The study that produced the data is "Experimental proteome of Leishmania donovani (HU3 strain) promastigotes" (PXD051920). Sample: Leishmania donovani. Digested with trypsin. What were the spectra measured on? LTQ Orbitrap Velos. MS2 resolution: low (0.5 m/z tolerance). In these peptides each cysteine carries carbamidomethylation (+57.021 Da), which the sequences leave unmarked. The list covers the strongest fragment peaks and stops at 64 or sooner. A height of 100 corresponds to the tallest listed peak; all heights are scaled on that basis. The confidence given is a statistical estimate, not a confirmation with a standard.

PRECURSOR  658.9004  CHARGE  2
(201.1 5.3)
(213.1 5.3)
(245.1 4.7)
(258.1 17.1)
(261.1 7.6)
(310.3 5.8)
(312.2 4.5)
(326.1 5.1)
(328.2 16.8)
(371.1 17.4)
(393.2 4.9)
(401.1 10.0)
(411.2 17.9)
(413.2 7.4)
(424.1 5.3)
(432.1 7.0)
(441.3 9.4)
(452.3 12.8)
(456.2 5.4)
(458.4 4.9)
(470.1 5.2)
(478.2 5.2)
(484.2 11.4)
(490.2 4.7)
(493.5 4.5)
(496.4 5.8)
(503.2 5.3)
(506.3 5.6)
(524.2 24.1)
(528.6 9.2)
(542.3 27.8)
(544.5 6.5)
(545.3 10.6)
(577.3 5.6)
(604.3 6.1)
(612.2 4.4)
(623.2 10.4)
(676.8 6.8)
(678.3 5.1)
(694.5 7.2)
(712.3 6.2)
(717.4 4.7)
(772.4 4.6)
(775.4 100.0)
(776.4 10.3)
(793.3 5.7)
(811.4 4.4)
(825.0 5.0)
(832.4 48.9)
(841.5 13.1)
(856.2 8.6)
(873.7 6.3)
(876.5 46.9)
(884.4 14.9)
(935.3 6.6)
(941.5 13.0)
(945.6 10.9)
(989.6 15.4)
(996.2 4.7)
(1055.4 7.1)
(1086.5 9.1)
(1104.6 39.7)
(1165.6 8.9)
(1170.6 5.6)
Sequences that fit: {"VLDLTPLIAAYK": "99%"}
Modified residues: none
Formula: C63H105N13O17
Monoisotopic mass: 1315.7751 Da
Mass error: +8.4 ppm
Intensity explained: 44%
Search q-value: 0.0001
Neutral mass: 1315.786 Da
Annotation:
- y4, 452.3
- y6, 678.3
- y7, 775.4
- y8, 876.5
- y9, 989.6
- y10, 1104.6
- b2, 213.1
- b3, 328.2
- b4, 441.3
- b5, 542.3
- b11, 1170.6
- b5-H2O, 524.2
- a4, 413.2
- y7 isotope, 776.4